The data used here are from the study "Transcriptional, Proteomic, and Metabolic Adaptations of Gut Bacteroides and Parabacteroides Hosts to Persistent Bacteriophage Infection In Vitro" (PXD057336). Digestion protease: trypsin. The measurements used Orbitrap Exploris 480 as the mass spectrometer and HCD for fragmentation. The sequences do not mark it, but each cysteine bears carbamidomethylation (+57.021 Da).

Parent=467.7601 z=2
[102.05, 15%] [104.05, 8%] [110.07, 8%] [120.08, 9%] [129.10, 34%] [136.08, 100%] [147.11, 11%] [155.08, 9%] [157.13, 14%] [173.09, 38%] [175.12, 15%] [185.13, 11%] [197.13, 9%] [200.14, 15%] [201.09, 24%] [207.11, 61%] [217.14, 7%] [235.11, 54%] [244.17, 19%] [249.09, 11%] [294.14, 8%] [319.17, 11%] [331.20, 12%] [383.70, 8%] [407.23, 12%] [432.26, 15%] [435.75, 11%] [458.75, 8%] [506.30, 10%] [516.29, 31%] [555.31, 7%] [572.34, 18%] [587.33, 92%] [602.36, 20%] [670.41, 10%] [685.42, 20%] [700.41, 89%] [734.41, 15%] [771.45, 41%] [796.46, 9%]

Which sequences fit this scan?
1. YAIANNLR - 0.99

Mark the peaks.
y1 175.12
y4 516.29
y5 587.33
y6 700.41
y7 771.45
b2 235.11
a2 207.11
prec-H2O 2+ 458.75
AI-CO internal 157.13
AI internal 185.13
imm Y 136.08

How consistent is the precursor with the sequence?
The computed m/z is 467.7589; the error is therefore +2.6 ppm.

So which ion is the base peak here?
You are looking at imm Y at m/z 136.08, which corresponds to the immonium ion of tyrosine.